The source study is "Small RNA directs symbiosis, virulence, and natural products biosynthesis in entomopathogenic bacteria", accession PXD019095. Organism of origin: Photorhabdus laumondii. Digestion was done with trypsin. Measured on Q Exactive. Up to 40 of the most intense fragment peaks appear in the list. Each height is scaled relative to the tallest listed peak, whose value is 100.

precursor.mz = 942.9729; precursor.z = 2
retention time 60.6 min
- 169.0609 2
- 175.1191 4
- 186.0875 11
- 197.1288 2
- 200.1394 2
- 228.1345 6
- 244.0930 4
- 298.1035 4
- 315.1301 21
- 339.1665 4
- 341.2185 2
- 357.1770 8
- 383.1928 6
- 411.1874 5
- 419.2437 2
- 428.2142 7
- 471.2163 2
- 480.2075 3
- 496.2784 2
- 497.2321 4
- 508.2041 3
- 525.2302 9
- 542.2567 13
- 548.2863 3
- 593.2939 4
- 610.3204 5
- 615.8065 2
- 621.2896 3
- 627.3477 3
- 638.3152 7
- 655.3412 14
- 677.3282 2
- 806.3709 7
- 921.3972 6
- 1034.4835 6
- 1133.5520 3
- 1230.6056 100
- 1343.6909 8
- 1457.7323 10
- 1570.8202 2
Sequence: ANELNIPVIDEEEMIR
Match probability: 0.99
Formula: C80H133N21O29S
Calculated mass: 1883.9299 Da
Error: +0.7 ppm
Cleavages seen: 13 of 15
Taxon: Photorhabdus laumondii
Stretches of unproven order: A1-N2, M14-I15
Fragment ions: 169.0609 is b2-NH3, 175.1191 is y1, 186.0875 is b2, 197.1288 is internal PV, 200.1394 is internal LN-CO, 228.1345 is internal LN, 244.0930 is internal NE, 298.1035 is b3-NH3, 315.1301 is b3, 339.1665 is internal NEL-H2O, 341.2185 is internal LNI, 357.1770 is internal NEL, 411.1874 is b4-NH3, 419.2437 is y3, 428.2142 is b4, 471.2163 is internal NELN, 525.2302 is b5-NH3, 542.2567 is b5, 548.2863 is y4, 615.8065 is y10^2, 627.3477 is a6, 638.3152 is b6-NH3, 655.3412 is b6, 677.3282 is y5, 806.3709 is y6, 921.3972 is y7, 1034.4835 is y8, 1133.5520 is y9, 1230.6056 is y10, 1343.6909 is y11, 1457.7323 is y12, 1570.8202 is y13